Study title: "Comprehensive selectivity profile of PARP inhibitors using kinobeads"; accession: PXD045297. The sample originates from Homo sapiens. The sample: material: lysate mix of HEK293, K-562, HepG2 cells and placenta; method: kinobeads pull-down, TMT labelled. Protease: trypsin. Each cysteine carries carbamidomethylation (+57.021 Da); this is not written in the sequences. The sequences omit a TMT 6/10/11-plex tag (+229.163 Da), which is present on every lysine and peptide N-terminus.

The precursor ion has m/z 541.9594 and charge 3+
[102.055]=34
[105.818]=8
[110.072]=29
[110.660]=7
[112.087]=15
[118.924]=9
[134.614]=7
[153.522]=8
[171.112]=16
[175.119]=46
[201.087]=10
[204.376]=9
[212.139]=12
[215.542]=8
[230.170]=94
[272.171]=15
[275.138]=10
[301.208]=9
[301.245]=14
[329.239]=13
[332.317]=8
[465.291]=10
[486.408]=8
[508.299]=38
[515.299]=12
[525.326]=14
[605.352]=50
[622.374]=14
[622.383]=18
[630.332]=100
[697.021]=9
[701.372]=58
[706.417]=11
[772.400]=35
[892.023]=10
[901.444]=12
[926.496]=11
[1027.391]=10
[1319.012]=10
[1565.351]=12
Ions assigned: 102.055: imm. E, 112.087: imm. R-NH3, 175.119: y(1), 201.087: AE internal, 230.170: cleaved tag, 272.171: y(2), 301.245: a(1), 329.239: b(1), 508.299: y(4)-NH3, 515.299: b(3), 525.326: y(4), 605.352: y(5)-NH3, 622.374: y(5), 630.332: b(4), 701.372: b(5), 772.400: b(6), 901.444: b(7)
Match: VEGDAAETPPRPR (0.99)
Calculated mass: 1622.8579 Da; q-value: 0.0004; Protein match: Dual specificity mitogen-activated protein kinase kinase 1 (MAP2K1, Q02750); Position in protein: 279-291; Organism: Homo sapiens; Precursor neutral mass: 1622.856 Da; Specificity: one end was not made by the enzyme